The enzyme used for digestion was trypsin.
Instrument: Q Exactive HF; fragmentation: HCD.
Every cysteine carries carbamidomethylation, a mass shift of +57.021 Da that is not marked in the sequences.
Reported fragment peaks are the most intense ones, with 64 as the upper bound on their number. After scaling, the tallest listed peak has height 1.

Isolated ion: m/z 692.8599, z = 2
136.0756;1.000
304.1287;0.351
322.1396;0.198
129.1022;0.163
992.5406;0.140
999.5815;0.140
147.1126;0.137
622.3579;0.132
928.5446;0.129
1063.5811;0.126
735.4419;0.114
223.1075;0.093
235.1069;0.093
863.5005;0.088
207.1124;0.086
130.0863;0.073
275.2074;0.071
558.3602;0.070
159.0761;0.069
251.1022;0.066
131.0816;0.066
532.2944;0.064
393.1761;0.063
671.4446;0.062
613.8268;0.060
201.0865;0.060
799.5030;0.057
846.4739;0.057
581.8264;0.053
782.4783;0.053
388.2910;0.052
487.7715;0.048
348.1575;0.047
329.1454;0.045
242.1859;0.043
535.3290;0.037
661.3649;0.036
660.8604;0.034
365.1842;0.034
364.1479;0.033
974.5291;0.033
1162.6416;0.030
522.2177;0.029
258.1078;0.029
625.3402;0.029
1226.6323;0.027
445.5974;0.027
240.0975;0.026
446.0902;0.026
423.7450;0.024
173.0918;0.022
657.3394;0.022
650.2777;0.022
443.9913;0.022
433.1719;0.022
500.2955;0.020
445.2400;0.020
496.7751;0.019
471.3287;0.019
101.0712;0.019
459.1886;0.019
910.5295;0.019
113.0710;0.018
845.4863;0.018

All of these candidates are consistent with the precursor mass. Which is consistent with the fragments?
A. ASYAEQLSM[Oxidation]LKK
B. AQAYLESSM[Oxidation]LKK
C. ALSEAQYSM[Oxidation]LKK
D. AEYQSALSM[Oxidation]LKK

Option A: ASYAEQLSM[Oxidation]LKK. Matches (b and y ions) = 19 for A, 6 for B, 6 for C and 10 for D.

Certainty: 0.99
Assignments: 136.0756 [imm. Y], 304.1287 [b3-H2O], 322.1396 [b3], 129.1022 [y1-H2O], 992.5406 [y8], 999.5815 [y9-CH4SO], 147.1126 [y1], 622.3579 [y5], 928.5446 [y8-CH4SO], 1063.5811 [y9], 735.4419 [y6], 223.1075 [internal SY-CO], 235.1069 [internal YA], 863.5005 [y7], 207.1124 [internal YA-CO], 130.0863 [y1-NH3], 275.2074 [y2], 558.3602 [y5-CH4SO], 159.0761 [b2], 251.1022 [internal SY], 131.0816 [a2], 532.2944 [y9++], 393.1761 [b4], 671.4446 [y6-CH4SO], 613.8268 [y10++], 201.0865 [internal AE], 799.5030 [y7-CH4SO], 846.4739 [y7-NH3], 581.8264 [y10-CH4SO++], 388.2910 [y3], 487.7715 [y8-H2O++], 348.1575 [internal LSM[Oxidation]], 329.1454 [internal AEQ], 242.1859 [internal LK], 535.3290 [y4], 661.3649 [precursor-CH4SO++ M+1], 660.8604 [precursor-CH4SO++], 365.1842 [a4], 364.1479 [internal YAE], 974.5291 [y8-H2O], 1162.6416 [y10-CH4SO], 522.2177 [b5], 258.1078 [internal EQ], 625.3402 [y11-CH4SO++], 1226.6323 [y10], 240.0975 [internal EQ-H2O], 423.7450 [y7-NH3++], 173.0918 [internal AE-CO], 657.3394 [y11++], 650.2777 [b6], 500.2955 [y9-CH4SO++], 496.7751 [y8++], 471.3287 [y4-CH4SO], 101.0712 [imm. Q], 845.4863 [y7-H2O]